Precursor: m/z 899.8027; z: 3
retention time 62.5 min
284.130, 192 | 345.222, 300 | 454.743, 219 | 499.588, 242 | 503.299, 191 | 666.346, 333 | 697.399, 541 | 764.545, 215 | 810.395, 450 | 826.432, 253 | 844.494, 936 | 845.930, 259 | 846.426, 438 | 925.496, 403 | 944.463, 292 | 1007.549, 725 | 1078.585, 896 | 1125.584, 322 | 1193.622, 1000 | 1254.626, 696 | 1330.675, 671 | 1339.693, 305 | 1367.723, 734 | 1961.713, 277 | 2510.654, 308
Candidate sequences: {"RQALIDEVAEEIHDAYGVETLAVR": 0.90}
Modifications: none
Elemental formula: C117H189N33O40
Theoretical neutral mass: 2696.3770 Da
Backbone bonds with an ion: 11 of 23
Species: Pseudoramibacter alactolyticus
Measured neutral mass: 2696.386 Da
Fragment matches:
345.222,y3
844.494,y8
1007.549,y9
1078.585,y10
1193.622,y11
1330.675,y12
697.399,b6
826.432,b7
925.496,b8
1125.584,b10
1254.626,b11
1367.723,b12
810.395,b14^2
845.930,b15^2
454.743,b8-NH3^2
846.426,b15^2 iso1

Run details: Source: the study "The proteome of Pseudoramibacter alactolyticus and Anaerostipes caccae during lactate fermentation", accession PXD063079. Species listed for the study: Anaerostipes caccae and Pseudoramibacter alactolyticus. Experimental condition: material: cells; time: mid-exponential phase. Digest: trypsin. Fragment spectra were generated by HCD and measured on Q Exactive.